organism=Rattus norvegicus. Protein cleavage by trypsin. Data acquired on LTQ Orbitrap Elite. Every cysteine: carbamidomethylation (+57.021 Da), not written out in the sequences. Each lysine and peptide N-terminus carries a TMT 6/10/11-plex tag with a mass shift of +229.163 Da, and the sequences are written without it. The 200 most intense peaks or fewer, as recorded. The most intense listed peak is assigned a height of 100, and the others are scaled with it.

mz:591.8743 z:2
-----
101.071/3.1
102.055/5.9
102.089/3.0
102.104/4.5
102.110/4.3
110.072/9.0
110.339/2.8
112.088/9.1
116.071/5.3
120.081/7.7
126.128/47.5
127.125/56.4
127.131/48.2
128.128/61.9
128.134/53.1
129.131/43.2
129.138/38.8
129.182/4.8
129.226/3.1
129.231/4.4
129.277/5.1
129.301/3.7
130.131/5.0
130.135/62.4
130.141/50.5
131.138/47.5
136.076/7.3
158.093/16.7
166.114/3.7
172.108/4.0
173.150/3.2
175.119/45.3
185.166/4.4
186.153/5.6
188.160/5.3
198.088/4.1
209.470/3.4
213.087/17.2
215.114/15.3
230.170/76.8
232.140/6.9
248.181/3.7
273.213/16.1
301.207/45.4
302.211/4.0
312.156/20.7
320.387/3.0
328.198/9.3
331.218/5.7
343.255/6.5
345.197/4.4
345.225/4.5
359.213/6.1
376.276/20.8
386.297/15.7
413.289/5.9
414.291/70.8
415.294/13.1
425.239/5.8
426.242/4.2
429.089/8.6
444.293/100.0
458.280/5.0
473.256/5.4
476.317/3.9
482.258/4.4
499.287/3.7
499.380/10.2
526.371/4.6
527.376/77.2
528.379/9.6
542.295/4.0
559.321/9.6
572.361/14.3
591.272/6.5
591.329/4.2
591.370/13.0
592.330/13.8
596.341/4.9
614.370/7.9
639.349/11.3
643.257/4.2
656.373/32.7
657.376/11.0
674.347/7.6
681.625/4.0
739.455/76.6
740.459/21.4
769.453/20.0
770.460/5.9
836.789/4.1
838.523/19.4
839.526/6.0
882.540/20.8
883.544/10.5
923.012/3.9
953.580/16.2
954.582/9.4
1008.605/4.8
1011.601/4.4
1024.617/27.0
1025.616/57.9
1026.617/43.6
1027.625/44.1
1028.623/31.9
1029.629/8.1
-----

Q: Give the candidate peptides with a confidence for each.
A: ALIPDVLGR (confidence 0.99)

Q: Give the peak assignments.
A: 444.293: y4; 527.376: b3; 230.170: tag ion; 739.455: b5; 414.291: b2; 130.135: reporter ion; 128.128: reporter ion; 127.125: reporter ion; 128.134: reporter ion; 130.141: reporter ion; 127.131: reporter ion; 126.128: reporter ion; 131.138: reporter ion; 301.207: b1; 175.119: y1; 129.131: reporter ion; 129.138: reporter ion; 656.373: y6; 740.459: b5 M+1; 882.540: y8; 312.156: int. PDV; 769.453: y7; 838.523: b6; 213.087: int. PD; 158.093: y1-NH3; 273.213: a1; 386.297: a2; 215.114: y2-NH3; 415.294: b2 M+1; 639.349: y6-NH3; 657.376: y6 M+1; 883.544: y8 M+1; 499.380: a3; 559.321: y5; 528.379: b3 M+1; 328.198: y3-NH3; 112.088: R-NH3 immonium; 232.140: y2; 839.526: b6 M+1; 770.460: y7 M+1; 425.239: int. IPDV; 130.131: reporter ion; 345.225: y3; 482.258: int. PDVLG; 542.295: y5-NH3; 302.211: b1 M+1

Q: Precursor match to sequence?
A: The computed m/z is 591.8740; the error is therefore +0.5 ppm.

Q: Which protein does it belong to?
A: T-complex protein 1 subunit eta (Cct7, A0A8I6AR12), residues 336 to 344.

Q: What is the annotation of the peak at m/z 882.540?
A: The peak at m/z 882.540 belongs to y8, i.e. the last 8 residues (LIPDVLGR), charge 1+.